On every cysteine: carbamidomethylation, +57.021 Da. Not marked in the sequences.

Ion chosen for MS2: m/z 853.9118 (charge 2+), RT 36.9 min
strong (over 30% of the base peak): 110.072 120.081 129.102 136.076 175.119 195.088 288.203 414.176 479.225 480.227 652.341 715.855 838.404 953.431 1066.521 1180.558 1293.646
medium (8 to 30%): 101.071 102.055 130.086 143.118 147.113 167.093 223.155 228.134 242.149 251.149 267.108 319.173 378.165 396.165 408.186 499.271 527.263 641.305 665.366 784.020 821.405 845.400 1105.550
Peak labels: 175.119 is y(1) +R, 319.173 is y(3) +GS, 652.341 is y(6) +AYV, 838.404 is y(8) +AD, 953.431 is y(9) +D, 1066.521 is y(10) +I, 1180.558 is y(11) +N, 1293.646 is y(12) +L, 715.855 is y(13)++ +H, 414.176 is b(3) +FEH, 527.263 is b(4) +L, 641.305 is b(5) +N, 396.165 is b(3)-H2O, 845.400 is parent-NH3++, 223.155 is internal-HL-CO, 228.134 is internal-LN, 251.149 is internal-HL, 267.108 is internal-EH, 102.055 is imm. E, 110.072 is imm. H, 120.081 is imm. F, 136.076 is imm. Y
Sequence: FEHLNIDADAYVGSR - 99%
Mods: none
Chemical formula: C75H111N21O25
Explained intensity: 67%
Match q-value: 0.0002
Observed mass: 1705.809 Da
Order not fixed by the main ion series: F1-E2, A8-D9, A10-V12, G13-S14

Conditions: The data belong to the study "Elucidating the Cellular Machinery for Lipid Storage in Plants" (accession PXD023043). The sample was taken from Nicotiana benthamiana. Conditions of this sample: material: leaf GFP affinity capture eluate; extract: GFP-Trap pull-down, in-gel trypsin digest. The digest was prepared with trypsin. The instrument was Q Exactive.